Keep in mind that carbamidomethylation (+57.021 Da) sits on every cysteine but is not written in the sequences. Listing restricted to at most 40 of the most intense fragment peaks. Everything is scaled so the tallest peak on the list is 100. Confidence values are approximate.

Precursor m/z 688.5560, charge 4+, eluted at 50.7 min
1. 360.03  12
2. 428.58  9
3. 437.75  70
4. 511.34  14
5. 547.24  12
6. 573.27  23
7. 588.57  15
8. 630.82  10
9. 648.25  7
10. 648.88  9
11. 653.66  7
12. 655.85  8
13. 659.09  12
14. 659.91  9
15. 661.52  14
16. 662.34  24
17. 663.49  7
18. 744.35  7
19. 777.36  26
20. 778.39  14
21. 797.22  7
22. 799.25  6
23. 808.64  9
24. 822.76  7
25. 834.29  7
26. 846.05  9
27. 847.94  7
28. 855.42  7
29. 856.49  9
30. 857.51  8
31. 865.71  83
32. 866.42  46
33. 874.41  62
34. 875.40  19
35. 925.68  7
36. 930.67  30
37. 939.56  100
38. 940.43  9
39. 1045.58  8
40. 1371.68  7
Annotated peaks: 547.24 is y5, 662.34 is y6, 777.36 is y7, 874.41 is y8, 437.75 is y8^2, 511.34 is y9^2, 573.27 is y15^3, 855.42 is y24^3, 834.29 is b9, 1371.68 is b14, 808.64 is b16^2, 865.71 is b17^2, 939.56 is b18^2, 1045.58 is b20^2, 856.49 is y8-18, 799.25 is b16-18^2, 930.67 is b18-18^2, 663.49 is y6 M+1, 778.39 is y7 M+1, 875.40 is y8 M+1
Sequences that fit:
- MGQ[Deamidated]AGSTISNSHAQPFDFPDDSQNAK - 30%
- MGQAGSTISN[Deamidated]SHAQPFDFPDDSQNAK - 30%
- MGQAGSTISNSHAQ[Deamidated]PFDFPDDSQNAK - 20%
The doubt is over which residue is modified.
Observed mass: 2750.195 Da

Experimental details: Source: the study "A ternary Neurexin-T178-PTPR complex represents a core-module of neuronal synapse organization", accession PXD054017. Organisms in this study: Mus musculus and Rattus norvegicus. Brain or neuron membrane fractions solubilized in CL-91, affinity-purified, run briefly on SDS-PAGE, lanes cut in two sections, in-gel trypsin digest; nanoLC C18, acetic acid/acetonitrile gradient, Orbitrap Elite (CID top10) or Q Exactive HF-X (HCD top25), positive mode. Protein cleavage by trypsin. Fragment masses are of low resolution, good to about 0.5 m/z.